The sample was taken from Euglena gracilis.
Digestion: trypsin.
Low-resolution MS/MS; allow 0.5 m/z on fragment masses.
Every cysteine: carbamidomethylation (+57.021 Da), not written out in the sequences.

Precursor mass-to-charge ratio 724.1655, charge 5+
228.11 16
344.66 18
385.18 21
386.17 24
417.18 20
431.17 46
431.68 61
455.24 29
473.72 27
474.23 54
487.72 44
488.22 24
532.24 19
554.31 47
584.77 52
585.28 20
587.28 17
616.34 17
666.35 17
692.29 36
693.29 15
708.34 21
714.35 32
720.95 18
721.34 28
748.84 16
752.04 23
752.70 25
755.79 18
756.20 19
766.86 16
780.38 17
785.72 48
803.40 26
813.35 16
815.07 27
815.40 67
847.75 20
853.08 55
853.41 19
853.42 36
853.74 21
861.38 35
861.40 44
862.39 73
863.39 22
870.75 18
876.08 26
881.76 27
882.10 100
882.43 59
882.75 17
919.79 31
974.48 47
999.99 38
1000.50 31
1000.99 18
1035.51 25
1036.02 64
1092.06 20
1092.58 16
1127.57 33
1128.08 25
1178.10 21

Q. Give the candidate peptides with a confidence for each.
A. VQRAVCM(ox)ISNSTAIAEVFARIDHKFDLMYSK, 0.99

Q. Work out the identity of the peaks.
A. b2 228.11, b7^2 431.68, b4 455.24, b8^2 487.72, b5 554.31, y9^2 584.77, b6 714.35, y19^3 752.04, y6 756.20, y20^3 785.72, y21^3 815.07, y22^3 853.08, b7 861.40, y23^3 882.10, y24^3 919.79, b8 974.48, y16^2 999.99, y17^2 1036.02, y18^2 1092.06, y19^2 1127.57, y20^2 1178.10

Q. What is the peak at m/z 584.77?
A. The peak at m/z 584.77 belongs to y9^2, i.e. the last 9 residues (HKFDLMYSK), charge 2+.

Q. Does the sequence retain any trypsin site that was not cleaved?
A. Uncut after R3, R20 and K24; total 3.

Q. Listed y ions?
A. y6, y9, y16, y17, y18, y19, y20, y21, y22, y23 and y24.

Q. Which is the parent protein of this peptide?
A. Tubulin alpha chain (TUBA, P33625), residues 371 to 401 (other genes whose proteins hold it: 1).